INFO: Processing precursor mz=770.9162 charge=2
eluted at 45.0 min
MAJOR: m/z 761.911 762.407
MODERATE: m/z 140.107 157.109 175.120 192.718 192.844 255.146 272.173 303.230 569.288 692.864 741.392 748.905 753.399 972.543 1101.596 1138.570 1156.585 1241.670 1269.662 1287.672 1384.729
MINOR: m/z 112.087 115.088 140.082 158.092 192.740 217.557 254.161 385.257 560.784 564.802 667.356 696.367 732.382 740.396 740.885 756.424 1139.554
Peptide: RPWEK(prop)NSTTLPR (prob. 90%)
Mods: propionylation on K5
Molecular formula: C68H109N21O20
Error: +1.3 ppm
Cleavages seen: 8 of 11
Protein: Vasodilator-stimulated phosphoprotein (VASP, P50552)
Organism: Homo sapiens
Measured neutral mass: 1539.818 Da
Fragment matches:
mz,ion
175.120,y1
272.173,y2
385.257,y3
972.543,y8
1101.596,y9
1287.672,y10
1384.729,y11
692.864,y11²⁺
254.161,b2
569.288,b4
753.399,b5
1156.585,b9
1269.662,b10
157.109,y1-H2O
158.092,y1-NH3
255.146,y2-NH3
1138.570,b9-H2O
1139.554,b9-NH3
1241.670,a10
761.911,p-H2O²⁺
762.407,p-NH3²⁺
112.087,Imm-R-NH3

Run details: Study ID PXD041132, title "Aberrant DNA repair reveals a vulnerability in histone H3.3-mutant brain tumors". The sample derives from Homo sapiens. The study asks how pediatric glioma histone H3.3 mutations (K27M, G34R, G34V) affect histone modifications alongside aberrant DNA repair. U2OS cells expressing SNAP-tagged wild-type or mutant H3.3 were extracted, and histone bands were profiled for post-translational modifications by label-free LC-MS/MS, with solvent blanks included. The proteins were cleaved with trypsin. Spectra were acquired by HCD fragmentation; the instrument was Q Exactive HF.